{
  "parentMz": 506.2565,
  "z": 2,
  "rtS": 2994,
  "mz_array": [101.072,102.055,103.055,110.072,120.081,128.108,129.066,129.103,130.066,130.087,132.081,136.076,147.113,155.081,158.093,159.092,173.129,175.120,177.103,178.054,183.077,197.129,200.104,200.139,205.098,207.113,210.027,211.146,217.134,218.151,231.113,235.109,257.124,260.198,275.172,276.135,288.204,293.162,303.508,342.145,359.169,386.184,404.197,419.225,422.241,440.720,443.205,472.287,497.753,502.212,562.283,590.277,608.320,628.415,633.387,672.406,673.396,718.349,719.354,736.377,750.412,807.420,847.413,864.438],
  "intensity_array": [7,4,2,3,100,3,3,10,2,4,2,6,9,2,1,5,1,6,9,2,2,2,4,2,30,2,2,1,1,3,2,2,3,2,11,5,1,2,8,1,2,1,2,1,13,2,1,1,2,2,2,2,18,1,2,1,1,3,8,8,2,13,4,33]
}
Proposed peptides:
- FGAQWFGAK [firm, 99%]
Modifications: none
Chemical formula: C50H66N12O11
Calculated mass: 1010.4974 Da
Error: +1.0 ppm
Explained intensity: 79%
Bond coverage: 8 of 8
Order not shown by the fragments: none
Fragment ions:
- y(1), 147.113
- y(2), 218.151
- y(3), 275.172
- y(4), 422.241
- y(5), 608.320
- y(6), 736.377
- y(7), 807.420
- y(8), 864.438
- b(2), 205.098
- b(3), 276.135
- b(4), 404.197
- b(5), 590.277
- y(1)-H2O, 129.103
- y(1)-NH3, 130.087
- y(2)-H2O, 200.139
- y(6)-NH3, 719.354
- y(8)-NH3, 847.413
- b(4)-H2O, 386.184
- a(2), 177.103
- a(5), 562.283
- internal GA, 129.066
- internal AQ, 200.104
- internal GAQ, 257.124
- internal GAQW, 443.205
- immonium Q, 101.072
- immonium F, 120.081
- immonium W, 159.092

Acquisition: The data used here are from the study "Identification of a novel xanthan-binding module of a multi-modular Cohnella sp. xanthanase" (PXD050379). Sample: Cohnella sp. Conditions of this sample: strain: 56 VKM B-36720; genome: JAZDQE000000000; material: culture supernatant (secretome); extract: in-gel tryptic digest. Proteins were proteolysed with trypsin. Precursors were fragmented using HCD; instrument: Q Exactive HF.